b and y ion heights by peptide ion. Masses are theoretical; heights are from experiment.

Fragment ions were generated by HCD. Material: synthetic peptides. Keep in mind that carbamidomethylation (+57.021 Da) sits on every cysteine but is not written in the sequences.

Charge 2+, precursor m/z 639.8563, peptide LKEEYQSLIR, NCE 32
> 175.119 = 97 = y1
> 242.186 = 214 = b2
> 288.203 = 34 = y2
> 371.229 = 111 = b3
> 401.287 = 32 = y3
> 488.319 = 97 = y4
> 500.271 = 30 = b4
> 583.314 = 458 = y9^2
> 616.378 = 137 = y5
> 663.335 = 17 = b5
> 779.441 = 266 = y6
> 791.393 = 15 = b6
> 908.484 = 318 = y7
> 991.509 = 17 = b8
> 1037.526 = 999 = y8
> 1165.621 = 25 = y9

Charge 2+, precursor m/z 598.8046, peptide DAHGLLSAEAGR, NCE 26
> 175.119 = 27 = y1
> 187.071 = 8 = b2
> 232.140 = 16 = y2
> 303.178 = 73 = y3
> 324.130 = 361 = b3
> 381.152 = 157 = b4
> 432.220 = 36 = y4
> 494.236 = 234 = b5
> 503.257 = 73 = y5
> 505.773 = 999 = y10^2
> 541.291 = 179 = y11^2
> 590.289 = 465 = y6
> 607.320 = 152 = b6
> 694.352 = 38 = b7
> 703.373 = 309 = y7
> 765.389 = 15 = b8
> 816.457 = 125 = y8
> 873.479 = 496 = y9
> 894.432 = 33 = b9
> 965.469 = 11 = b10
> 1010.538 = 7 = y10

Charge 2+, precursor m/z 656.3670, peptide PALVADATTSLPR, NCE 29
> 169.097 = 569 = b2
> 175.119 = 39 = y1
> 272.172 = 185 = y2
> 282.181 = 791 = b3
> 381.250 = 274 = b4
> 385.256 = 52 = y3
> 452.287 = 112 = b5
> 472.288 = 63 = y4
> 515.780 = 10 = y10^2
> 567.314 = 100 = b6
> 572.322 = 23 = y11^2
> 573.336 = 82 = y5
> 638.351 = 50 = b7
> 674.383 = 181 = y6
> 739.398 = 20 = b8
> 745.420 = 270 = y7
> 840.446 = 10 = b9
> 860.447 = 457 = y8
> 927.478 = 16 = b10
> 931.484 = 999 = y9
> 1030.553 = 490 = y10
> 1040.562 = 16 = b11
> 1143.637 = 290 = y11
> 1214.674 = 120 = y12

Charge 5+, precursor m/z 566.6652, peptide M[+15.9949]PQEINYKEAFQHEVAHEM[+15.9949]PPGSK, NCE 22
> 147.113 = 155 = y1
> 243.140 = 147 = y5^2
> 245.095 = 280 = b2
> 381.179 = 263 = y7^2
> 445.543 = 144 = y12^3
> 485.272 = 340 = y5
> 534.761 = 444 = y10^2
> 537.252 = 482 = y14^3
> 560.931 = 757 = y15^3
> 599.282 = 655 = y11^2
> 603.946 = 557 = y16^3
> 610.784 = 357 = b10^2
> 615.281 = 999 = b5
> 667.812 = 668 = y12^2
> 684.319 = 169 = b11^2
> 690.323 = 344 = b17^3
> 782.349 = 157 = b19^3

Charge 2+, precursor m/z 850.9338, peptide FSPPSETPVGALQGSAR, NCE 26
> 175.119 = 2 = y1
> 235.108 = 4 = b2
> 246.156 = 1 = y2
> 332.160 = 1 = b3
> 333.188 = 1 = y3
> 390.210 = 6 = y4
> 429.213 = 2 = b4
> 478.270 = 1 = y10^2
> 516.245 = 1 = b5
> 518.268 = 5 = y5
> 528.793 = 1 = y11^2
> 631.352 = 6 = y6
> 645.288 = 9 = b6
> 685.357 = 14 = y14^2
> 702.389 = 2 = y7
> 733.884 = 999 = y15^2
> 746.336 = 22 = b7
> 759.411 = 14 = y8
> 777.400 = 18 = y16^2
> 858.479 = 1 = y9
> 942.457 = 3 = b9
> 955.532 = 70 = y10
> 1056.580 = 25 = y11
> 1070.515 = 2 = b11
> 1183.599 = 1 = b12
> 1185.622 = 6 = y12
> 1272.654 = 7 = y13
> 1369.707 = 25 = y14
> 1466.760 = 4 = y15

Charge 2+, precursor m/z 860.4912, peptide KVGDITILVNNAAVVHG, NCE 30
> 213.098 = 999 = y2
> 228.171 = 65 = b2
> 312.167 = 332 = y3
> 400.219 = 181 = b4
> 411.235 = 90 = y4
> 482.272 = 155 = y5
> 513.303 = 165 = b5
> 553.309 = 75 = y6
> 584.340 = 114 = b11^2
> 614.351 = 93 = b6
> 619.859 = 250 = b12^2
> 655.377 = 108 = b13^2
> 667.352 = 52 = y7
> 727.435 = 175 = b7
> 781.395 = 171 = y8
> 822.975 = 92 = b16^2
> 840.519 = 180 = b8
> 880.464 = 173 = y9
> 939.587 = 143 = b9
> 993.548 = 302 = y10
> 1106.632 = 86 = y11
> 1207.679 = 170 = y12
> 1309.747 = 92 = b13
> 1320.763 = 77 = y13
> 1408.816 = 87 = b14
> 1507.884 = 75 = b15

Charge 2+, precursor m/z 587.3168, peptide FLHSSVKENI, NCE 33
> 132.102 = 221 = y1
> 246.145 = 182 = y2
> 398.219 = 601 = b3
> 457.241 = 999 = y8^2
> 464.748 = 99 = b8^2
> 485.251 = 98 = b4
> 503.282 = 242 = y4
> 602.351 = 91 = y5
> 671.351 = 156 = b6
> 689.383 = 199 = y6
> 776.415 = 551 = y7
> 913.474 = 300 = y8

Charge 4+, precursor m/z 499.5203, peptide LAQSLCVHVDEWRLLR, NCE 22
> 175.119 = 22 = y1
> 185.128 = 422 = b2
> 288.203 = 15 = y2
> 313.187 = 68 = b3
> 372.237 = 115 = y5^2
> 400.219 = 20 = b4
> 436.759 = 28 = y6^2
> 441.582 = 17 = y10^3
> 494.272 = 42 = y7^2
> 494.926 = 99 = y11^3
> 532.621 = 104 = y12^3
> 543.806 = 18 = y8^2
> 561.631 = 689 = y13^3
> 604.318 = 999 = y14^3
> 612.336 = 63 = y9^2
> 627.997 = 754 = y15^3
> 661.870 = 69 = y10^2
> 741.885 = 59 = y11^2
> 798.427 = 40 = y12^2
> 841.943 = 87 = y13^2

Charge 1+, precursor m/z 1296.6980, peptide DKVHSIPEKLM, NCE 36
> 244.129 = 44 = b2
> 343.198 = 43 = b3
> 391.237 = 111 = y3
> 480.257 = 256 = b4
> 520.280 = 19 = y4
> 567.289 = 338 = b5
> 617.333 = 434 = y5
> 680.373 = 999 = b6
> 730.417 = 110 = y6
> 777.425 = 25 = b7
> 817.449 = 46 = y7
> 906.468 = 59 = b8
> 954.508 = 124 = y8
> 1034.563 = 80 = b9
> 1053.576 = 26 = y9
> 1147.647 = 81 = b10
> 1181.671 = 37 = y10

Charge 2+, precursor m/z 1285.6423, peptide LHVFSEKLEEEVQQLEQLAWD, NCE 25
> 251.150 = 421 = b2
> 320.124 = 223 = y2
> 350.219 = 413 = b3
> 391.161 = 57 = y3
> 497.287 = 151 = b4
> 504.245 = 114 = y4
> 584.319 = 74 = b5
> 632.304 = 215 = y5
> 713.362 = 189 = b6
> 761.346 = 95 = y6
> 784.901 = 78 = b13^2
> 841.457 = 206 = b7
> 848.931 = 376 = b14^2
> 874.430 = 86 = y7
> 905.473 = 348 = b15^2
> 954.541 = 184 = b8
> 969.994 = 475 = b16^2
> 1002.489 = 76 = y8
> 1034.023 = 852 = b17^2
> 1083.583 = 299 = b9
> 1090.565 = 876 = b18^2
> 1126.084 = 999 = b19^2
> 1130.548 = 121 = y9
> 1212.626 = 212 = b10
> 1219.124 = 268 = b20^2
> 1229.100 = 38 = y20^2
> 1229.616 = 62 = y10
> 1341.668 = 222 = b11
> 1440.737 = 359 = b12
> 1568.796 = 199 = b13
> 1696.854 = 129 = b14
> 1809.938 = 138 = b15
> 1938.981 = 75 = b16

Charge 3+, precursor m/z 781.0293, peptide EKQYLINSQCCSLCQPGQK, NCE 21
> 147.113 = 120 = y1
> 258.145 = 54 = b2
> 275.171 = 31 = y2
> 332.193 = 53 = y3
> 359.171 = 54 = y6^2
> 386.203 = 75 = b3
> 415.713 = 46 = y7^2
> 429.246 = 999 = y4
> 445.243 = 7 = b7^2
> 459.229 = 38 = y8^2
> 488.759 = 30 = b8^2
> 539.244 = 96 = y9^2
> 549.267 = 109 = b4
> 552.788 = 44 = b9^2
> 557.304 = 185 = y5
> 619.260 = 249 = y10^2
> 632.803 = 99 = b10^2
> 662.351 = 195 = b5
> 683.289 = 124 = y11^2
> 712.818 = 58 = b11^2
> 717.335 = 582 = y6
> 726.805 = 267 = y12^2
> 756.334 = 82 = b12^2
> 775.435 = 266 = b6
> 783.827 = 838 = y13^2
> 812.877 = 94 = b13^2
> 830.419 = 190 = y7
> 840.369 = 350 = y14^2
> 889.478 = 99 = b7
> 892.892 = 88 = b14^2
> 896.911 = 104 = y15^2
> 917.451 = 272 = y8
> 956.921 = 152 = b15^2
> 976.510 = 39 = b8
> 978.442 = 42 = y16^2
> 1033.958 = 12 = b17^2
> 1042.472 = 45 = y17^2
> 1077.482 = 216 = y9
> 1097.988 = 44 = b18^2
> 1104.568 = 67 = b9
> 1237.512 = 164 = y10
> 1264.599 = 27 = b10
> 1365.571 = 15 = y11
> 1424.630 = 10 = b11
> 1452.603 = 8 = y12
> 1511.662 = 14 = b12
> 1566.646 = 10 = y13
> 1624.746 = 12 = b13

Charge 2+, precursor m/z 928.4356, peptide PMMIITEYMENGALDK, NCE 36
> 147.113 = 87 = y1
> 229.101 = 999 = b2
> 262.140 = 118 = y2
> 360.141 = 892 = b3
> 375.224 = 99 = y3
> 446.261 = 64 = y4
> 473.225 = 256 = b4
> 503.282 = 143 = y5
> 586.309 = 20 = b5
> 617.325 = 185 = y6
> 746.368 = 89 = y7
> 877.408 = 82 = y8
> 1040.472 = 120 = y9
> 1169.514 = 55 = y10
> 1270.562 = 103 = y11
> 1383.646 = 62 = y12

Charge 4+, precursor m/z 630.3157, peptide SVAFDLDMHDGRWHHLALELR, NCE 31
> 175.119 = 137 = y1
> 187.108 = 441 = b2
> 258.145 = 123 = b3
> 288.203 = 280 = y2
> 426.259 = 116 = y7^2
> 494.788 = 41 = y8^2
> 530.330 = 25 = y4
> 547.290 = 22 = y13^3
> 590.970 = 123 = y14^3
> 601.367 = 166 = y5
> 629.313 = 122 = y15^3
> 667.008 = 197 = y16^3
> 694.389 = 235 = y11^2
> 705.350 = 270 = y17^3
> 714.451 = 108 = y6
> 751.902 = 145 = y12^2
> 754.373 = 383 = y18^3
> 778.052 = 999 = y19^3
> 820.432 = 168 = y13^2
> 851.510 = 60 = y7
> 885.952 = 137 = y14^2
> 943.466 = 151 = y15^2
> 1000.008 = 69 = y16^2
> 1057.521 = 126 = y17^2